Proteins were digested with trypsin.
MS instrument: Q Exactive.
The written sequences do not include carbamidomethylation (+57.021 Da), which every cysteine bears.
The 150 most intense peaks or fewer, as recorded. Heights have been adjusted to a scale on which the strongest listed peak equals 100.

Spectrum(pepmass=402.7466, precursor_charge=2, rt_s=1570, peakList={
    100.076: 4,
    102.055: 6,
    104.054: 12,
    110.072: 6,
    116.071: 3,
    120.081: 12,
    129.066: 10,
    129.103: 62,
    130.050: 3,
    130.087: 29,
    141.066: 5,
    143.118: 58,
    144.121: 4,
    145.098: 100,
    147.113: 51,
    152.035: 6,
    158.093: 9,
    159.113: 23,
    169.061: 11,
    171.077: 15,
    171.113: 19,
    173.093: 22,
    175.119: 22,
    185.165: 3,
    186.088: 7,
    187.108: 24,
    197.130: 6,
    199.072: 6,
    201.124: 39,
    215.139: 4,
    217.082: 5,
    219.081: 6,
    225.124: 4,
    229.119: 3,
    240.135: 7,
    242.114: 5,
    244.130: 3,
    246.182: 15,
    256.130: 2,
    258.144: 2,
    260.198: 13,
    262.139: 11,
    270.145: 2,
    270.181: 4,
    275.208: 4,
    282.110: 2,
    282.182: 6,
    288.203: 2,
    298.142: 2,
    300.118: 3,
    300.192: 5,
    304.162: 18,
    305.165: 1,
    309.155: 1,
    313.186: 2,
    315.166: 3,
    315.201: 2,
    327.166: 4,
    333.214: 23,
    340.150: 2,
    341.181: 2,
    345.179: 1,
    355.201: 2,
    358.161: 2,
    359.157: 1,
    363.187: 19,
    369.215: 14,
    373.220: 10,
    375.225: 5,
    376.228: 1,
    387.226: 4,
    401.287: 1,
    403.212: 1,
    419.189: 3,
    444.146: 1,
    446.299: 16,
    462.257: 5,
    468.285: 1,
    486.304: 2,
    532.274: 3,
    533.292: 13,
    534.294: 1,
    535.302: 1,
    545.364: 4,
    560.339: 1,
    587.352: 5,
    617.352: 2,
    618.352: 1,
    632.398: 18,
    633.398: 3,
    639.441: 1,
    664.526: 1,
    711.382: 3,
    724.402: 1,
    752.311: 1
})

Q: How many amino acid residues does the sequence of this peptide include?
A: Length: 8 residues.

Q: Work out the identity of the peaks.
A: 147.11 (y1), 246.18 (y2), 333.21 (y3), 446.30 (y4), 545.36 (y5), 632.40 (y6), 173.09 (b2), 129.10 (y1-H2O), 130.09 (y1-NH3), 315.20 (y3-H2O), 215.14 (y4-NH3(2+)), 242.11 (b3-H2O), 341.18 (b4-H2O), 145.10 (a2), 240.14 (internal ASV-H2O), 258.14 (internal ASV), 282.18 (internal SVI-H2O), 300.19 (internal SVI), 387.23 (internal SVIS), 633.40 (y6+i)

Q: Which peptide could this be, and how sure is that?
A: TASVISVK [high]
Probable second peptide in the scan: GIVAVTDK, charge 2, m/z 401.74; its peaks: 171.11 (b2), 262.14 (y2), 270.18 (b3), 363.19 (y3), 462.26 (y4), 533.29 (y5)